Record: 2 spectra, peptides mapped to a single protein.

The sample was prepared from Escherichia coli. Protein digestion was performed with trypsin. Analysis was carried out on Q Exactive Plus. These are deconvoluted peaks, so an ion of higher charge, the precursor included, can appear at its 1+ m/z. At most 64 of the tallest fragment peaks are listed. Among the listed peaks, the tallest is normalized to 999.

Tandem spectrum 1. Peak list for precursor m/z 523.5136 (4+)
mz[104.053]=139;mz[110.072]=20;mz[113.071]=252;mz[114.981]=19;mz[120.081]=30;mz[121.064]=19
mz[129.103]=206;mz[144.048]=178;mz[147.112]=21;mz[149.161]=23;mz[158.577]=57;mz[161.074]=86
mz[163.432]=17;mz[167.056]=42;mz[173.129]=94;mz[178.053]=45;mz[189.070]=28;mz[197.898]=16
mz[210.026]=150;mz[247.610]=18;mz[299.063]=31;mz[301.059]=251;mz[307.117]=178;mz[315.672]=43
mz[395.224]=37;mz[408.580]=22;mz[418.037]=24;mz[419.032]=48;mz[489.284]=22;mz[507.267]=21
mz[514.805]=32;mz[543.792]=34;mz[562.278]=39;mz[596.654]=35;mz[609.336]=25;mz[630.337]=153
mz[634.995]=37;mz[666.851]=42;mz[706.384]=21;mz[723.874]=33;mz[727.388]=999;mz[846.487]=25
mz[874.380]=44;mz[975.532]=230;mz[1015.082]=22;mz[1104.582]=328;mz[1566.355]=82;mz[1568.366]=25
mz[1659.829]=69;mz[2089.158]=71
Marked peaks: 1104.582 y_9 | 975.532 y_8 | 104.053 immonium M | 161.074 a_2 | 874.380 b_9 | 666.851 y_11++ | 562.278 y_4 | 395.224 y_6++ | 634.995 y_17+++ | 596.654 y_16+++ | 543.792 y_9-H2O++ | 723.874 y_12++ | 189.070 b_2 | 609.336 y_10++
Top hit: GMDKGGVNDLESVVKC(+57.02)VQR [very high, 99%]

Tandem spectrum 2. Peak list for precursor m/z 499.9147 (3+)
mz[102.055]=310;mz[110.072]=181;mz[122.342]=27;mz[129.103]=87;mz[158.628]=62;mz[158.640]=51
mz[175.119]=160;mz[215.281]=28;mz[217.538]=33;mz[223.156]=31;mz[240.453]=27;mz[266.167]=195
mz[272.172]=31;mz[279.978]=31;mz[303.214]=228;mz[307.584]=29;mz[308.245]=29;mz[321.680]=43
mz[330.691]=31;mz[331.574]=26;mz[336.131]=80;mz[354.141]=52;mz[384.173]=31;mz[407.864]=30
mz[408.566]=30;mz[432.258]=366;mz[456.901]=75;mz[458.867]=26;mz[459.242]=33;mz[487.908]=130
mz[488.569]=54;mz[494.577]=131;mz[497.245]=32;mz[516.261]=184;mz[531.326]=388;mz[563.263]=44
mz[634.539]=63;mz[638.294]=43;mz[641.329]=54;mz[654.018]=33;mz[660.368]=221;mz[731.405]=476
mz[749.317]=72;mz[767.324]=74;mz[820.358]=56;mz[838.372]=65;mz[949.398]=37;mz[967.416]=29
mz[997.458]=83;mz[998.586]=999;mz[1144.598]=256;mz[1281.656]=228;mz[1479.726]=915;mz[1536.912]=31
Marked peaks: 731.405 y_6 | 531.326 y_4 | 432.258 y_3 | 102.055 a_1 | 1144.598 y_10 | 1281.656 y_11 | 303.214 y_2 | 660.368 y_5 | 266.167 y_4++ | 516.261 y_9++ | 110.072 immonium H | 175.119 y_1 | 336.131 b_3-H2O | 456.901 y_12+++ | 767.324 b_7 | 749.317 b_7-H2O | 838.372 b_8 | 820.358 b_8-H2O | 641.329 y_11++ | 354.141 b_3 | 563.263 b_5-H2O | 321.680 y_5-H2O++ | 638.294 b_6 | 949.398 b_9-H2O | 459.242 y_8++ | 330.691 y_5++ | 384.173 b_7++ | 967.416 b_9
Top hit: ESHLNGEAEVEKR [very high, 99%]

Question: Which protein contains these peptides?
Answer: Cell division protein FtsA (ftsA, P0ABH2).

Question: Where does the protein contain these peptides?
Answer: GMDKGGVNDLESVVKCVQR (45-63), ESHLNGEAEVEKR (388-400).

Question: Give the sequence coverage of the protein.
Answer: A total of 32 of 420 residues (8%).